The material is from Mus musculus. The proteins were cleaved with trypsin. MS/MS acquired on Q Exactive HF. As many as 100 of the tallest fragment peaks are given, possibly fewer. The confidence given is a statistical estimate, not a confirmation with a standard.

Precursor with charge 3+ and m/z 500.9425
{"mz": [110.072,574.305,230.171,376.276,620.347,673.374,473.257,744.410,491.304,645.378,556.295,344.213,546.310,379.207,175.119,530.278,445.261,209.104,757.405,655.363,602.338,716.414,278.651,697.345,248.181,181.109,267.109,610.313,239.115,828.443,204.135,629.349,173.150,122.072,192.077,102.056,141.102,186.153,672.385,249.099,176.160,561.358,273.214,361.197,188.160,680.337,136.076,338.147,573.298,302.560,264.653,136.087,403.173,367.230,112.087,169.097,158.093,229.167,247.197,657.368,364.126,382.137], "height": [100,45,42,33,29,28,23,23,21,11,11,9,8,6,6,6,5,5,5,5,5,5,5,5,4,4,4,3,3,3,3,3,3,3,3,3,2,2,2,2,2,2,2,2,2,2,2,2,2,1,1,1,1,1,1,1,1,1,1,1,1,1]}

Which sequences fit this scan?
[TMT6plex]-NETVAHEDK[TMT6plex]
Confidence: 99%

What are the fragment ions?
- 102.056: imm. E
- 110.072: imm. H
- 181.109: int AH-CO
- 209.104: int AH
- 230.171: whole tag
- 239.115: int HE-CO
- 249.099: int HE-H2O
- 267.109: int HE
- 338.147: int AHE
- 344.213: b1
- 364.126: int HED-H2O
- 376.276: y1
- 379.207: y4(2+)
- 382.137: int HED
- 445.261: a2
- 473.257: b2
- 491.304: y2
- 546.310: a3
- 556.295: b3-H2O
- 574.305: b3
- 602.338: y3-H2O
- 620.347: y3
- 645.378: a4
- 655.363: b4-H2O
- 673.374: b4
- 716.414: a5
- 744.410: b5
- 757.405: y4
- 828.443: y5

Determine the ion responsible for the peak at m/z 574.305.
The ion at m/z 574.305 is b3, corresponding to the first 3 residues (NET), charge 1+.

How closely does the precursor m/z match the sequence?
Error in ppm: +4.7 (calculated m/z 500.9401).

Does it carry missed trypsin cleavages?
Zero.